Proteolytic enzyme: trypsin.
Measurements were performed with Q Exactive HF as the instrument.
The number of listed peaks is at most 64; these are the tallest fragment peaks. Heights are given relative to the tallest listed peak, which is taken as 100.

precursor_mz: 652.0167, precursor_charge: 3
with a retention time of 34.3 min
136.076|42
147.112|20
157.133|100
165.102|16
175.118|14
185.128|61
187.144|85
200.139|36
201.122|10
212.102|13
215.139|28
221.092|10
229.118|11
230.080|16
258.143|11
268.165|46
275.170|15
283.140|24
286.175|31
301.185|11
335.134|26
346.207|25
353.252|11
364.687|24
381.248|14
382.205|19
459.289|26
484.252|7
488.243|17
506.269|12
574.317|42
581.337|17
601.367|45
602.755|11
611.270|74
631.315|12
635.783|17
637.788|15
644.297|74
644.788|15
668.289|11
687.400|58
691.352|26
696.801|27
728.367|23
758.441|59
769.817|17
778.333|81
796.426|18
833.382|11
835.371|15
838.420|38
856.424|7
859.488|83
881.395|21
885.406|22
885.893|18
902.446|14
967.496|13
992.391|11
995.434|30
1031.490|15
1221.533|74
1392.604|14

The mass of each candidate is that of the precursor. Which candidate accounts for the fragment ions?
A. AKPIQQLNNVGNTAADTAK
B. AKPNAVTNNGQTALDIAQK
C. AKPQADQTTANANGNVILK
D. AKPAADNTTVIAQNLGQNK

(B)

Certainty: 99%
Peak assignments:
y1: 147.112
b2: 200.139
y2-NH3: 258.143
y2: 275.170
internal PNA: 283.140
y3: 346.207
internal PNAV: 382.205
y4: 459.289
b10++: 484.252
y5: 574.317
b6: 581.337
y6: 687.400
y14-NH3++: 728.367
y7: 758.441
b8: 796.426
y8: 859.488
b10: 967.496
Likely co-fragmented peptide: AITIYGNPENC[+57.0215]TNAC[+57.0215]KK, charge 3, m/z 651.98; its peaks: b2 185.128, b3 286.175, y7 881.395, y8 995.434, y10 1221.533